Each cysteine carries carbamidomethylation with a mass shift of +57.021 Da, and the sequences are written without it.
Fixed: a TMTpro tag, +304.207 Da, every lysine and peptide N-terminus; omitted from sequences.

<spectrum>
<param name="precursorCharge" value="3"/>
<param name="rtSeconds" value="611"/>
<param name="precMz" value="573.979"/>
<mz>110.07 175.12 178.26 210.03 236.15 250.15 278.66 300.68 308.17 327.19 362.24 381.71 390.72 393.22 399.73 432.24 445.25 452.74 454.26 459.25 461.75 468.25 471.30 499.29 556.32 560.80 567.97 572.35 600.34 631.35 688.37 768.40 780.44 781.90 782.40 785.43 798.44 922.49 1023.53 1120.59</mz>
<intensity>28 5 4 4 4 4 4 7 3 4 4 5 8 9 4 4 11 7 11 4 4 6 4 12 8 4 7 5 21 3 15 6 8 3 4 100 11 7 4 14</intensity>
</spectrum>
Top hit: GHTPTHPGTLNQR
ID confidence: 99%
Chemical formula: C67[13C]7H119N23[15N]2O22
Theoretical neutral mass: 1718.9137 Da
Explained intensity: 82%
Bonds covered: 9 of 12
Taxon: Mus musculus
Marked peaks:
785.43,y7
110.07,H immonium
600.34,b3
688.37,y6
1120.59,y10
499.29,b2
798.44,b5
393.22,y7^2+
780.44,b5-H2O
390.72,b5-H2O^2+
922.49,y8
300.68,b3^2+
452.74,y8-H2O^2+
567.97,p-H2O^3+
768.40,y7-NH3
468.25,b6^2+
175.12,y1
572.35,a3
362.24,b1
459.25,b6-H2O^2+
250.15,b2^2+
560.80,y10^2+
1023.53,y9
471.30,a2
399.73,b5^2+
461.75,y8^2+
631.35,y5

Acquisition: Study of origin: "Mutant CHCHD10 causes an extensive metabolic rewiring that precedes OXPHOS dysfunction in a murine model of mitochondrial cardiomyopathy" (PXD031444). The sample was sourced from Mus musculus. Experimental condition: material: heart. Enzymatic digestion was performed using trypsin. Peptides were fragmented with HCD and the spectra were recorded on Orbitrap Fusion Lumos.